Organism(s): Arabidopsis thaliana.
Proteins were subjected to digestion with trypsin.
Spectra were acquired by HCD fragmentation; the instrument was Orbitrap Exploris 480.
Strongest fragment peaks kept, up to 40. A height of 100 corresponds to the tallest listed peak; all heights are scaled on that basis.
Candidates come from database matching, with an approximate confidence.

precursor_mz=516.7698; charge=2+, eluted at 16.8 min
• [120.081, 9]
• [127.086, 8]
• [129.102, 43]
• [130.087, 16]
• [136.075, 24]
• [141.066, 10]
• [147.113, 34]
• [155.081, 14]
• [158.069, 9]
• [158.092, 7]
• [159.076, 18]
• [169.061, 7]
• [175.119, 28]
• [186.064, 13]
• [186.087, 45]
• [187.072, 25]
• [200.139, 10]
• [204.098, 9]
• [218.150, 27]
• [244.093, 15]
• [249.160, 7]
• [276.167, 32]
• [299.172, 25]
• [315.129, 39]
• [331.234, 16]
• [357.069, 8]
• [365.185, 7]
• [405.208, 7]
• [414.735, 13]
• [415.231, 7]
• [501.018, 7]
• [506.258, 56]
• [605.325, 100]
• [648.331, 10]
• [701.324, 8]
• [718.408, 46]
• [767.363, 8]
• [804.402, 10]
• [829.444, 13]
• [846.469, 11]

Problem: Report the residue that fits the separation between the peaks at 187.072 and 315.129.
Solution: Between the peaks lies a gap of 128.057, matching glutamine (Q), for which the residue mass is 128.059.

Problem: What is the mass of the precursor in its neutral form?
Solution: Take the m/z, subtract 1.00728, multiply what remains by 2, and you get 1031.525 Da.

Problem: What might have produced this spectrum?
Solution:
- ADQIVTETR (0.99)

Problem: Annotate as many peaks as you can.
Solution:
158.092,y1-NH3
159.076,a2
169.061,b2-H2O
175.119,y1
187.072,b2
244.093,int DQ
276.167,y2
315.129,b3
405.208,y3
414.735,y7-H2O^2
506.258,y4
605.325,y5
718.408,y6
829.444,y7-NH3
846.469,y7

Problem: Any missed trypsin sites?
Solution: Count: 0.

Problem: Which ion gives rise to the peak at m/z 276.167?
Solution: m/z 276.167 is due to y2, that is, the last 2 residues (TR), charge 1+.